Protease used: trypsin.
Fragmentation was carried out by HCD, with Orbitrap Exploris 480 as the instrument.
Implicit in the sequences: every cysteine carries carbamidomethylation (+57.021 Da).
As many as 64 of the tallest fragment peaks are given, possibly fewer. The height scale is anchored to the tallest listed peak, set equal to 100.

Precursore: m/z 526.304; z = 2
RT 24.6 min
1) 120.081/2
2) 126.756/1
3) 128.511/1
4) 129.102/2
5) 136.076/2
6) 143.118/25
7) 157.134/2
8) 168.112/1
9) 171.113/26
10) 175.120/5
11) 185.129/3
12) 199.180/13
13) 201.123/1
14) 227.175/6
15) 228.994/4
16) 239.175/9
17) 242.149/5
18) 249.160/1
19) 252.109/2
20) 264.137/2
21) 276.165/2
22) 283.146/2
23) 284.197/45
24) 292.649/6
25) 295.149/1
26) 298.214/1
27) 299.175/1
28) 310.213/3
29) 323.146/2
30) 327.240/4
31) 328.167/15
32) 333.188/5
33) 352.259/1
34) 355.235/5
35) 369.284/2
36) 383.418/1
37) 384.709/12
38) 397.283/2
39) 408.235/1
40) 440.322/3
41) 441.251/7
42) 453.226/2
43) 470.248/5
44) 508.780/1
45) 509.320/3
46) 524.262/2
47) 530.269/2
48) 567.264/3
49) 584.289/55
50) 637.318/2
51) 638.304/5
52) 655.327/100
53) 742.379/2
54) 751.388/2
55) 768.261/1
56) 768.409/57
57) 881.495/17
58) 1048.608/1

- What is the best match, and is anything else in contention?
  * GLILAGGHGTR | 0.99

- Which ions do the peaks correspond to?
  175.12 = y(1) | 276.17 = y(2) | 333.19 = y(3) | 470.25 = y(4) | 264.14 = y(5)^2 | 584.29 = y(6) | 292.65 = y(6)^2 | 655.33 = y(7) | 328.17 = y(7)^2 | 768.41 = y(8) | 384.71 = y(8)^2 | 881.50 = y(9) | 441.25 = y(9)^2 | 171.11 = b(2) | 284.20 = b(3) | 397.28 = b(4) | 567.26 = y(6)-NH3 | 637.32 = y(7)-H2O | 638.30 = y(7)-NH3 | 751.39 = y(8)-NH3 | 143.12 = a(2) | 369.28 = a(4) | 157.13 = LA-CO internal | 185.13 = LA internal | 199.18 = LI-CO internal | 227.18 = LI internal | 242.15 = LAG internal | 252.11 = GGH internal | 298.21 = ILA internal | 323.15 = AGGH internal | 355.24 = ILAG internal

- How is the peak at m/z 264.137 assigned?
  m/z 264.137 is assigned as y(5)^2, that is, the last 5 residues (GHGTR), charge 2+.

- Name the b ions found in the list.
  b2, b3 and b4.